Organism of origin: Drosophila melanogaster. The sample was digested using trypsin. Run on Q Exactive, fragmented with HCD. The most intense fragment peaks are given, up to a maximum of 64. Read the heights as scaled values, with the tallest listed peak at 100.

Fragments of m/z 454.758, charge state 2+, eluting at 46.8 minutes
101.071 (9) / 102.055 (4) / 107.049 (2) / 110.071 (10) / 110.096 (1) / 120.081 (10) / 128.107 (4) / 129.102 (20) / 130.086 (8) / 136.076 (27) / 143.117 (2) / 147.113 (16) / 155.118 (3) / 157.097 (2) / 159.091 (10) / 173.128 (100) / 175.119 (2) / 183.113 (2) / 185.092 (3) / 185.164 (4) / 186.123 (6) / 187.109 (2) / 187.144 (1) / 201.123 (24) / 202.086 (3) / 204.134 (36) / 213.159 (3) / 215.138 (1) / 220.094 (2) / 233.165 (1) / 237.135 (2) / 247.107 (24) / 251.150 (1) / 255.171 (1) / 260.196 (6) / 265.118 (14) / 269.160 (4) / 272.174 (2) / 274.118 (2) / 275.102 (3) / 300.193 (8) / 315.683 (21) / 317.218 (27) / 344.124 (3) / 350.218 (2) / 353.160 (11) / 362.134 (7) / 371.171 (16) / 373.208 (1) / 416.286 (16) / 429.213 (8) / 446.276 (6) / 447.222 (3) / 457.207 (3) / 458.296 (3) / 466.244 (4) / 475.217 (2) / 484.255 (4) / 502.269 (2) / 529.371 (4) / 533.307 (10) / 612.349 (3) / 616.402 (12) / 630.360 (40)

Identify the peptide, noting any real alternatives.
{"EYSLVLGK": "very high"}

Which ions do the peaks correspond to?
102.055 → a1
129.102 → y1-18
130.086 → y1-17
136.076 → immonium Y
147.113 → y1
186.123 → y2-18
187.109 → y2-17
204.134 → y2
265.118 → a2
275.102 → b2-18
300.193 → y3-17
317.218 → y3
362.134 → b3-18
416.286 → y4
475.217 → b4-18
529.371 → y5
616.402 → y6

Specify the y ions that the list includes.
y1, y2, y3, y4, y5 and y6.